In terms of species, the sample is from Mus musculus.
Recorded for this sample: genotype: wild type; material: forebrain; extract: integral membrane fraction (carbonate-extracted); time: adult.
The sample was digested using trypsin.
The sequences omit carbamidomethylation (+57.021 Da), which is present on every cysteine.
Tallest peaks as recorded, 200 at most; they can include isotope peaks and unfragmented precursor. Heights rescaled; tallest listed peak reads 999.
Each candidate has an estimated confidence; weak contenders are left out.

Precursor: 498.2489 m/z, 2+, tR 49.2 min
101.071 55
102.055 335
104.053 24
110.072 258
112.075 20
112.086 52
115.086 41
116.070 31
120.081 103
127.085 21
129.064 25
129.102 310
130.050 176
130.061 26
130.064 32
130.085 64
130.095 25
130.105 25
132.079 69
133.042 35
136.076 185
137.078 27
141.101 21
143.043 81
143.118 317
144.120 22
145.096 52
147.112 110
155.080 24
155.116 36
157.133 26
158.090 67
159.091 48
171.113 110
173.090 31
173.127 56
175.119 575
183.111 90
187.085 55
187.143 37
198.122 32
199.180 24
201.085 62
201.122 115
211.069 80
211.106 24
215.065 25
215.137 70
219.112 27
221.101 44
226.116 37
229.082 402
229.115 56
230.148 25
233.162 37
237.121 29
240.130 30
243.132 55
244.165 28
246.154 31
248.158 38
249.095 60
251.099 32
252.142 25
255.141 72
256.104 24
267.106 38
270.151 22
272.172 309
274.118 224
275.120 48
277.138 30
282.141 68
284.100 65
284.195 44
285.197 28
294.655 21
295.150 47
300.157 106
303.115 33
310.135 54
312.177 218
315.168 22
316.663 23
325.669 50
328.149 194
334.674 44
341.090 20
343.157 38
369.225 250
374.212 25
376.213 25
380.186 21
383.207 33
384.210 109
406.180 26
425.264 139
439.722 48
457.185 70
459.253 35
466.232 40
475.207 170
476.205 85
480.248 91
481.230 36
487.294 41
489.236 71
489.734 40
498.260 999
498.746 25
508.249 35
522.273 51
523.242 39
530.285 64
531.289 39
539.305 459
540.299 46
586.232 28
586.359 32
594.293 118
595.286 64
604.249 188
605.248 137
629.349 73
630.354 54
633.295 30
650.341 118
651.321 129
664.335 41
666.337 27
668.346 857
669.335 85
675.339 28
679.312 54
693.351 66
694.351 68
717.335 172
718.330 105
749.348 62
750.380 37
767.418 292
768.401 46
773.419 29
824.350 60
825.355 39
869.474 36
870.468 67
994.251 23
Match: (fo)-AEVENLHR
Confidence in the match: fairly confident
Modified residues: formylation on the N-terminus
Elemental formula: C41H66N14O15
Calculated monoisotopic mass: 994.4832 Da
Mass error: +0.0 ppm
Bond coverage: 6 of 7
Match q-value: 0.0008
Peak assignments:
mz,ion
175.119,y1
312.177,y2
425.264,y3
539.305,y4
270.151,y4^2
668.346,y5
334.674,y5^2
767.418,y6
384.210,y6^2
229.082,b2
328.149,b3
457.185,b4
158.090,y1-NH3
295.150,y2-NH3
522.273,y4-NH3
650.341,y5-H2O
651.321,y5-NH3
325.669,y5-H2O^2
750.380,y6-NH3
439.722,y7-H2O^2
211.069,b2-H2O
310.135,b3-H2O
201.085,a2
300.157,a3
489.236,precursor-H2O^2
102.055,imm(E)
110.072,imm(H)
112.086,imm(R-NH3)
489.734,precursor-H2O^2+i